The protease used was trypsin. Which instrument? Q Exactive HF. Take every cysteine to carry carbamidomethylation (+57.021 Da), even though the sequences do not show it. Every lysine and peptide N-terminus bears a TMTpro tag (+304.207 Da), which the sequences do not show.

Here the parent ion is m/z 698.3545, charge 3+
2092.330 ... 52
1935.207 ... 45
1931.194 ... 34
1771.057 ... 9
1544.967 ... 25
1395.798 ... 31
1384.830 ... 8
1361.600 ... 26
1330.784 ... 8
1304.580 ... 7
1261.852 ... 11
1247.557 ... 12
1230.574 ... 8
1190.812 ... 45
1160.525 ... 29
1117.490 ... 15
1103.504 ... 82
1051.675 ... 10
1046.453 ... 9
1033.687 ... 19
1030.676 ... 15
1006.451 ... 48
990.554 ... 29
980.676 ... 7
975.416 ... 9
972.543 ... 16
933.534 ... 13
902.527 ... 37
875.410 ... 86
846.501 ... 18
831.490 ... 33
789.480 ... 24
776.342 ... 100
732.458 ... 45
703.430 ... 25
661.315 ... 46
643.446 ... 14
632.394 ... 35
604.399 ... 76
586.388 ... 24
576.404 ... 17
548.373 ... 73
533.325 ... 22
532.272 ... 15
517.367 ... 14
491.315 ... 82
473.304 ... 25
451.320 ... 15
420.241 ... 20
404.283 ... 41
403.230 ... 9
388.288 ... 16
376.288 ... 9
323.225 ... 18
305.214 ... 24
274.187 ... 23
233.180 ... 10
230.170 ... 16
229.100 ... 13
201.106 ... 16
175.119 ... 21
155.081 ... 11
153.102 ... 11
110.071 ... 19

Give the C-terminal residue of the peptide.
The residue is arginine (R).

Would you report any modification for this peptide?
No.

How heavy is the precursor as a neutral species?
2092.042 Da [(m/z − 1.00728) × 3].

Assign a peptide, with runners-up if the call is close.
{"VSIQGGSGPMVDEEEVR": 0.99}

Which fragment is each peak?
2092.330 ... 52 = unassigned
1935.207 ... 45 = unassigned
1931.194 ... 34 = unassigned
1771.057 ... 9 = unassigned
1544.967 ... 25 = unassigned
1395.798 ... 31 = unassigned
1384.830 ... 8 = unassigned
1361.600 ... 26 = y13
1330.784 ... 8 = unassigned
1304.580 ... 7 = y12
1261.852 ... 11 = unassigned
1247.557 ... 12 = y11
1230.574 ... 8 = unassigned
1190.812 ... 45 = unassigned
1160.525 ... 29 = y10
1117.490 ... 15 = unassigned
1103.504 ... 82 = y9
1051.675 ... 10 = unassigned
1046.453 ... 9 = unassigned
1033.687 ... 19 = unassigned
1030.676 ... 15 = unassigned
1006.451 ... 48 = y8
990.554 ... 29 = b8
980.676 ... 7 = unassigned
975.416 ... 9 = unassigned
972.543 ... 16 = b8-H2O
933.534 ... 13 = b7
902.527 ... 37 = unassigned
875.410 ... 86 = y7
846.501 ... 18 = b6
831.490 ... 33 = unassigned
789.480 ... 24 = b5
776.342 ... 100 = y6
732.458 ... 45 = b4
703.430 ... 25 = unassigned
661.315 ... 46 = y5
643.446 ... 14 = unassigned
632.394 ... 35 = unassigned
604.399 ... 76 = b3
586.388 ... 24 = b3-H2O
576.404 ... 17 = a3
548.373 ... 73 = unassigned
533.325 ... 22 = unassigned
532.272 ... 15 = y4
517.367 ... 14 = unassigned
491.315 ... 82 = b2
473.304 ... 25 = b2-H2O
451.320 ... 15 = unassigned
420.241 ... 20 = unassigned
404.283 ... 41 = b1
403.230 ... 9 = y3
388.288 ... 16 = unassigned
376.288 ... 9 = a1
323.225 ... 18 = unassigned
305.214 ... 24 = tag ion
274.187 ... 23 = y2
233.180 ... 10 = unassigned
230.170 ... 16 = unassigned
229.100 ... 13 = internal PM
201.106 ... 16 = internal PM-CO
175.119 ... 21 = y1
155.081 ... 11 = internal GP
153.102 ... 11 = unassigned
110.071 ... 19 = unassigned

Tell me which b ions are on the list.
b1, b2, b3, b4, b5, b6, b7 and b8.

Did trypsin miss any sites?
No site was missed.